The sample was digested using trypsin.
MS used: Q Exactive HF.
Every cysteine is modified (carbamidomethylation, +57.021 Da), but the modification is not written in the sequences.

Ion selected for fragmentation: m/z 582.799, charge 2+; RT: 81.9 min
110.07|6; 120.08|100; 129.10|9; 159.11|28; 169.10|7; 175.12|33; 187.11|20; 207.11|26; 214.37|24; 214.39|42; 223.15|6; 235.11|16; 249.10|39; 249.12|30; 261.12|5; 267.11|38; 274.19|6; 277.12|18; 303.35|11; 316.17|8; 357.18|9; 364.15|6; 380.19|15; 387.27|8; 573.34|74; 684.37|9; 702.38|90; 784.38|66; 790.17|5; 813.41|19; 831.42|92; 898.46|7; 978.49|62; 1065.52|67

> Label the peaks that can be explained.
120.08 [immonium F]; 159.11 [a2]; 169.10 [b2-H2O]; 175.12 [y1]; 187.11 [b2]; 207.11 [SF-CO internal]; 235.11 [SF internal]; 249.12 [FE-CO internal]; 274.19 [y2]; 277.12 [FE internal]; 316.17 [b3-H2O]; 364.15 [SFE internal]; 387.27 [y3]; 573.34 [y5]; 684.37 [y6-H2O]; 702.38 [y6]; 813.41 [y7-H2O]; 831.42 [y7]; 978.49 [y8]; 1065.52 [y9]

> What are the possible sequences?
{"VSFEEGEIVR": "very high"}

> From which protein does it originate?
Transcription termination/antitermination protein NusG (nusG, B9L7J1, Nautilia profundicola), residues 118 to 127.

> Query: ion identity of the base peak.
What appears at m/z 120.08 is immonium F, namely the immonium ion of phenylalanine.

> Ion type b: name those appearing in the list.
b2.